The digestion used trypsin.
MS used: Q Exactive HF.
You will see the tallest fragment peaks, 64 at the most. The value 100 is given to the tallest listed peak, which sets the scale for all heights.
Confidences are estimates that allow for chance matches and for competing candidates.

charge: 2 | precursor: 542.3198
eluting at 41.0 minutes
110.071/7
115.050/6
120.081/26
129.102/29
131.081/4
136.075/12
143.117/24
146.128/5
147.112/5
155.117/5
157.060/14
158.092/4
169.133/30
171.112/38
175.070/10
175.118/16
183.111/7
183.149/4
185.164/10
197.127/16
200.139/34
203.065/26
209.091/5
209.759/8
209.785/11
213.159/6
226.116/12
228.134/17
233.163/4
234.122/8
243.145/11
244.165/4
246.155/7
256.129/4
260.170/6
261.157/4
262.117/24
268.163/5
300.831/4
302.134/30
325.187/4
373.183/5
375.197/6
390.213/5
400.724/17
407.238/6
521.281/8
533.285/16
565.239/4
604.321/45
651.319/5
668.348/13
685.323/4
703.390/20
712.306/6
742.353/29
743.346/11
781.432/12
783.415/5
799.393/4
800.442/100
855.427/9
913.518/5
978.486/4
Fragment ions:
  175.118 y1
  533.285 y5
  604.321 y6
  703.390 y7
  800.442 y8
  400.724 y8++
  913.518 y9
  171.112 b2
  158.092 y1-NH3
  783.415 y8-NH3
  143.117 a2
  268.163 int. PVA
  325.187 int. PVAG
Peptide call: AVIPVAGLGMR (firm, 99%)
PTMs: none | Calculated mass: 1082.6270 Da | Precursor error: -1.8 ppm | Bond coverage: 6 of 10 | Observed mass: 1082.625 Da
Probably mixed in: NLIGFYEAR [z=2] - b2 228.134, y2 246.155, y3 375.197, y5 685.323, y6 742.353, y7 855.427